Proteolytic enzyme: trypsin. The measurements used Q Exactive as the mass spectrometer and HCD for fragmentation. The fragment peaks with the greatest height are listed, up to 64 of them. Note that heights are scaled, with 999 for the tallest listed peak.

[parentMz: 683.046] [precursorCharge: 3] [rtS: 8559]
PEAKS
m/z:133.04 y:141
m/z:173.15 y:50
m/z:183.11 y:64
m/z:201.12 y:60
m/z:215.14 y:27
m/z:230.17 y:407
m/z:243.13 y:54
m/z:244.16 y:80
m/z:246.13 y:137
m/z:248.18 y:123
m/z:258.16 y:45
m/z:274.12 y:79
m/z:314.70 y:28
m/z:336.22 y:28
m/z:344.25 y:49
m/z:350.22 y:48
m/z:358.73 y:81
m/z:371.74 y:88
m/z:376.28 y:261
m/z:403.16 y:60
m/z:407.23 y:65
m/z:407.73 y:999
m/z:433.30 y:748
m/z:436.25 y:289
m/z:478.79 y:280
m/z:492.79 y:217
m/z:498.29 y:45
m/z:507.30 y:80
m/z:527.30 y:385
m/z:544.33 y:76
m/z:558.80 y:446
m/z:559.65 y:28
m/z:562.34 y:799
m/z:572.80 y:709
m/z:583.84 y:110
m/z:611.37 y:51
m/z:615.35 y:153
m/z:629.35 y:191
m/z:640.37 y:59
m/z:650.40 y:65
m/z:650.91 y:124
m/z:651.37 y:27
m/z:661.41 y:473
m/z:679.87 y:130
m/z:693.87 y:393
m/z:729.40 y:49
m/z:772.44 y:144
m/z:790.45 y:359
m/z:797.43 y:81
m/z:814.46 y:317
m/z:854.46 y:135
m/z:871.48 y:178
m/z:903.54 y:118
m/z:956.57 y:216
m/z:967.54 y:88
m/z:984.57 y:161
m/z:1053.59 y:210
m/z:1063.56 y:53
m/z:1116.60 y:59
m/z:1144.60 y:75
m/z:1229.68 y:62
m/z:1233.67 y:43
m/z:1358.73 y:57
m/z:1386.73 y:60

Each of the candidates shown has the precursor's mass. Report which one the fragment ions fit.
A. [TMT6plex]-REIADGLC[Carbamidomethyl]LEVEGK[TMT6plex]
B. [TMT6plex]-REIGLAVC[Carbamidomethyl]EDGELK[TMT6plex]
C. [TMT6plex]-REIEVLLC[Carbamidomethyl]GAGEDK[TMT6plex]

A, [TMT6plex]-REIADGLC[Carbamidomethyl]LEVEGK[TMT6plex]. b and y ion matches: 22 for A, 5 for B and 3 for C.

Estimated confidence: almost certain
Marked peaks:
133.04 Imm-C(cam)
215.14 internal-EI-28
230.17 cleaved tag
243.13 internal-EI
246.13 internal-LC[Carbamidomethyl]-28
258.16 b2^2
274.12 internal-LC[Carbamidomethyl]
314.70 b3^2
350.22 b4^2
376.28 y1
403.16 internal-C[Carbamidomethyl]LE
407.73 b5^2
433.30 y2
436.25 b6^2
492.79 b7^2
498.29 b2-17
544.33 y3-18
562.34 y3
572.80 b8^2
611.37 b3-17
629.35 b9^2
661.41 y4
693.87 b10^2
772.44 y5-18
790.45 y5
797.43 b5-17
814.46 b5
854.46 b6-17
871.48 b6
903.54 y6
956.57 a7
967.54 b7-17
984.57 b7
1063.56 y7
1116.60 a8
1144.60 b8
1233.67 y9
1358.73 a10
1386.73 b10